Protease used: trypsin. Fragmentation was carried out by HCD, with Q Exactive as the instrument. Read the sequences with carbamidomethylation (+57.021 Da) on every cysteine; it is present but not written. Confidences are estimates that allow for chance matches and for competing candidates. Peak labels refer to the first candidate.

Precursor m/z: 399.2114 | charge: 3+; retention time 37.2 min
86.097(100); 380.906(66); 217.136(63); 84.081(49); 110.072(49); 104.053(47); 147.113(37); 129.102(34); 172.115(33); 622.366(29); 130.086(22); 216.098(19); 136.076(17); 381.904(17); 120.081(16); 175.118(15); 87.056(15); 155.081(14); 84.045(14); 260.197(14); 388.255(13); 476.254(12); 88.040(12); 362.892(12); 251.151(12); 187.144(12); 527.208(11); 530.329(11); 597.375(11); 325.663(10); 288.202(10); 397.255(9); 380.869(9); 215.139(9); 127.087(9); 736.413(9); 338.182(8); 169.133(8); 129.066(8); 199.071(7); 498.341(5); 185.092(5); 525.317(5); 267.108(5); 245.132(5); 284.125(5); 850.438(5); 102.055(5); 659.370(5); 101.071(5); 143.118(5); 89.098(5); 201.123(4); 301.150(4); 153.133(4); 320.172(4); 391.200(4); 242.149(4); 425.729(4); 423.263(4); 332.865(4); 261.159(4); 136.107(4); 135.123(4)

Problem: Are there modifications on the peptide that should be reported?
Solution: No modifications to list.

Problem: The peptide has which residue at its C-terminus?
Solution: Lysine (K)

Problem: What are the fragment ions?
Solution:
ion	m/z
y1 +K	147.11
y3 +LQ	388.26
y4 +H	525.32
y5 +P	622.37
y6 +N	736.41
y7²⁺ +N	425.73
y8²⁺ +T	476.25
b2 +MI	245.13
y1-H2O	129.10
y1-NH3	130.09
a2	217.14
internal IT-CO	187.14
internal IT	215.14
internal TN	216.10
internal LQ	242.15
internal HL	251.15
immonium Q-NH3	84.05
immonium K-NH3	84.08
immonium L/I	86.10
immonium N	87.06
immonium Q	101.07
immonium M	104.05
immonium H	110.07

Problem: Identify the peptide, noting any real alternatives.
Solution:
* MITNNPHLQK | 0.98

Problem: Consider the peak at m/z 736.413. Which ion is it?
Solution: The ion y6 gives the peak at m/z 736.413; it corresponds to the last 6 residues (NPHLQK), charge 1+.